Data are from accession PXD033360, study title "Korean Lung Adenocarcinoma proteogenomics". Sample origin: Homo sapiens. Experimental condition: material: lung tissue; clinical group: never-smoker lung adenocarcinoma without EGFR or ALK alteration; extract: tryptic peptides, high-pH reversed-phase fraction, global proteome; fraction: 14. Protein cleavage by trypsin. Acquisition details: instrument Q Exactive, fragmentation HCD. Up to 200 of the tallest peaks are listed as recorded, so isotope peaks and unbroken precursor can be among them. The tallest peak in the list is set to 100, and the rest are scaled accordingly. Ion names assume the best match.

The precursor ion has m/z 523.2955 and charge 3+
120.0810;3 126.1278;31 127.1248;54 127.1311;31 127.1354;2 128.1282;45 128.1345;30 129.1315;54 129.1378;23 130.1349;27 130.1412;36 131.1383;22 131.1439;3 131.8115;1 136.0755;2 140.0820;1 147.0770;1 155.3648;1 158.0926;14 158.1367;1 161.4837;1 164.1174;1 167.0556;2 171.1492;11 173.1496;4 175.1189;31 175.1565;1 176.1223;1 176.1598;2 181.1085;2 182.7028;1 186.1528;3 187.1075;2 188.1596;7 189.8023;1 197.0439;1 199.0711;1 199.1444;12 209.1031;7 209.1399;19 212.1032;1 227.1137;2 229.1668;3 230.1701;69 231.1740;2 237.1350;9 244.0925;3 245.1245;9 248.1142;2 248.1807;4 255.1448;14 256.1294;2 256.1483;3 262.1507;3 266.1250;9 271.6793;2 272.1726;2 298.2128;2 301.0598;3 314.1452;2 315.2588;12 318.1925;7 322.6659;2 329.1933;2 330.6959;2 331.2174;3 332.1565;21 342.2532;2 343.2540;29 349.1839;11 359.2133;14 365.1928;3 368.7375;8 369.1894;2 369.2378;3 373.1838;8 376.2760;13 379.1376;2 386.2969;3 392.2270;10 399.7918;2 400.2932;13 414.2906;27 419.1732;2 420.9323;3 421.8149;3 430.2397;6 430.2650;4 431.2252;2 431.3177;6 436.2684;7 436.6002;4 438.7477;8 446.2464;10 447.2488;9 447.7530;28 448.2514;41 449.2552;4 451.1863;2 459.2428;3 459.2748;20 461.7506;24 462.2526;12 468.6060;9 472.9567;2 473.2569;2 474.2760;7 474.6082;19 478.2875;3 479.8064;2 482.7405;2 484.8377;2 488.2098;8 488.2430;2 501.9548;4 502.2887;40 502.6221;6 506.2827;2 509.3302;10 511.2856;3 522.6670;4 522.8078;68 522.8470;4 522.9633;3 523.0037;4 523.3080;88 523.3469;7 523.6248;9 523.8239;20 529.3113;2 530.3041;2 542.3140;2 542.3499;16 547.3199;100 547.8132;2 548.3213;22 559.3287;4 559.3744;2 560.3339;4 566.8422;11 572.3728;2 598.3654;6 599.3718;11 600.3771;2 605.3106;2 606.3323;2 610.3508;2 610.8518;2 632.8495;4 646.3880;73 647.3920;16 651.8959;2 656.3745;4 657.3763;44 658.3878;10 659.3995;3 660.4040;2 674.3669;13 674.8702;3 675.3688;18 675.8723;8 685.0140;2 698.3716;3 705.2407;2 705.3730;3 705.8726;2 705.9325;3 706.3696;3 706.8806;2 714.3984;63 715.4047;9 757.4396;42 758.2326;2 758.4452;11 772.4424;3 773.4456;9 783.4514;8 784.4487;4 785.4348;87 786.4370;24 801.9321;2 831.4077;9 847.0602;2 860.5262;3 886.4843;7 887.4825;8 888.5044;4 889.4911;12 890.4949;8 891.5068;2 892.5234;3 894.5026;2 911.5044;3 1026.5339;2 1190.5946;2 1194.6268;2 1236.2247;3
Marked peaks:
175.1189 y(1)
262.1507 y(2)
349.1839 y(3)
448.2514 y(4)
547.3199 y(5)
646.3880 y(6)
783.4514 y(7)
392.2270 y(7)++
911.5044 y(9)
1026.5339 y(10)
343.2540 b(1)
414.2906 b(2)
542.3499 b(3)
657.3763 b(4)
714.3984 b(5)
785.4348 b(6)
461.7506 b(7)++
511.2856 b(8)++
610.3508 b(10)++
158.0926 y(1)-NH3
245.1245 y(2)-NH3
332.1565 y(3)-NH3
430.2397 y(4)-H2O
431.2252 y(4)-NH3
529.3113 y(5)-H2O
315.2588 a(1)
386.2969 a(2)
757.4396 a(6)
171.1492 int VV-CO
181.1085 int AH-CO
187.1075 int VS
199.1444 int VV
209.1031 int AH
209.1399 int HV-CO
237.1350 int HV
244.0925 int QD
266.1250 int GAH
298.2128 int VVV
365.1928 int GAHV
230.1701 intact tag
126.1278 reporter ion
127.1248 reporter ion
127.1311 reporter ion
127.1354 reporter ion
128.1282 reporter ion
128.1345 reporter ion
129.1315 reporter ion
129.1378 reporter ion
130.1349 reporter ion
130.1412 reporter ion
131.1383 reporter ion
131.1439 reporter ion
176.1223 y(1) isotope
231.1740 intact tag isotope
449.2552 y(4) isotope
462.2526 b(7)++ isotope
548.3213 y(5) isotope
610.8518 b(10)++ isotope
647.3920 y(6) isotope
715.4047 b(5) isotope
758.4452 a(6) isotope
784.4487 y(7) isotope
786.4370 b(6) isotope
Possible identities:
  (+229.16)-LAQDGAHVVVSSR: firm
Modifications: a TMT 6/10/11-plex tag on the N-terminus
Elemental formula: C64[13C]4H115N20[15N]O21
Calculated monoisotopic mass: 1566.8681 Da
Mass error: -2.2 ppm
Share of listed intensity explained: 61%
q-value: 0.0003
Organism: Homo sapiens